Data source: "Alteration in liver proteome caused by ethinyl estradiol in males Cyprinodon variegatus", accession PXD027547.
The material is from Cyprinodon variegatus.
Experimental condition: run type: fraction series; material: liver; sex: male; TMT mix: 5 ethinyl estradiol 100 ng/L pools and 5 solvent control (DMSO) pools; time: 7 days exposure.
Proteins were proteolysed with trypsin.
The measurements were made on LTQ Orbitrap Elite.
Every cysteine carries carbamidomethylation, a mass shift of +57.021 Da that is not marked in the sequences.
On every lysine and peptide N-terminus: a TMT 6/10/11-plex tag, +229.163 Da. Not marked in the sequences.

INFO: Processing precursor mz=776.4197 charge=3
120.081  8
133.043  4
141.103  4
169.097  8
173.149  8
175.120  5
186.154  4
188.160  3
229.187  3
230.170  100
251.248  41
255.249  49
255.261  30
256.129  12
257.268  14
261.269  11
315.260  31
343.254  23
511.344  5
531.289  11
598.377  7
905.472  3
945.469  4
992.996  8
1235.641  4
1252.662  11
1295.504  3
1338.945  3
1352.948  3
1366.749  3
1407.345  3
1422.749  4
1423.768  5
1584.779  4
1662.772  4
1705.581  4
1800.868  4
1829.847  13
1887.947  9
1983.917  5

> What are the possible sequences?
IPASFCGICGFKPTTGR
Confidence: 0.99
Other candidates: none in contention

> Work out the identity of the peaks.
175.120 [y1] | 531.289 [y5] | 1252.662 [y9] | 1422.749 [y11] | 1887.947 [y15] | 992.996 [y16^2] | 343.254 [b1] | 511.344 [b3] | 598.377 [b4] | 905.472 [b6] | 1235.641 [y9-NH3] | 315.260 [a1] | 256.129 [PAS internal] | 120.081 [Imm-F] | 133.043 [Imm-C(cam)] | 230.170 [cleaved tag]

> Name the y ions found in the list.
y1, y5, y9, y11, y15 and y16.

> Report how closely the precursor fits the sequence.
Theoretical m/z = 776.4183, thus error = +1.8 ppm.

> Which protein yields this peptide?
Fatty-acid amide hydrolase 1 (A0A3Q2CBK4), residues 233 to 249.

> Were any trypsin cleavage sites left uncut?
No, none.